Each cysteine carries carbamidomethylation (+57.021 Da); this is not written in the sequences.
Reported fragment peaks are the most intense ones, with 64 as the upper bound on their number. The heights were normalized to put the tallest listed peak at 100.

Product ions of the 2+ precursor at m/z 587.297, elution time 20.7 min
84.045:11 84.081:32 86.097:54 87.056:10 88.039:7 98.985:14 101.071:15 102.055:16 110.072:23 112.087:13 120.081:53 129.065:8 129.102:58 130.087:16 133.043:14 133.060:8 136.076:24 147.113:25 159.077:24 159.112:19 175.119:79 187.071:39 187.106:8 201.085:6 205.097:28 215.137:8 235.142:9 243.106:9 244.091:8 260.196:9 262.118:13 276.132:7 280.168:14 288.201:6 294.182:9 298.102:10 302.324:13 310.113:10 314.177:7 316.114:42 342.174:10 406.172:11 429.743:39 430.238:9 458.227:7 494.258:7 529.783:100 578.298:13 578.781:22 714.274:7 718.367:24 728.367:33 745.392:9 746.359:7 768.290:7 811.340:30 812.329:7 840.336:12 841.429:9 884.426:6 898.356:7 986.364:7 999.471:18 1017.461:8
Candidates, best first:
- DAEIGELRDR: 0.99
Modifications: none | Matched intensity: 44% | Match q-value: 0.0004 | From protein: Coiled-coil protein (QR46_1836, A0A132NVP5) | Residues: 669-678 | Species: Giardia duodenalis | Residues whose order the peaks leave open: G5-D9
Identified fragments: {"84.045": "immonium E-H2O", "86.097": "immonium L/I", "88.039": "a1", "102.055": "immonium E", "112.087": "immonium R-NH3", "159.077": "a2", "175.119": "y1", "187.071": "b2", "201.085": "int. AE", "298.102": "b3-H2O", "316.114": "b3", "429.743": "y7++", "529.783": "y9++", "578.781": "parent-NH3++", "728.367": "y6-NH3", "745.392": "y6", "999.471": "b9"}

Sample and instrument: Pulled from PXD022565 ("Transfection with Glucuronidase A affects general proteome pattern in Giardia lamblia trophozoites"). The sample comes from Giardia duodenalis assemblage B. Sample details: strain: WBC6; material: trophozoites; genotype: wild type (untransfected); medium: modified TYI-S-33. Proteins were cut into peptides with trypsin. Acquisition: HCD on Q Exactive HF.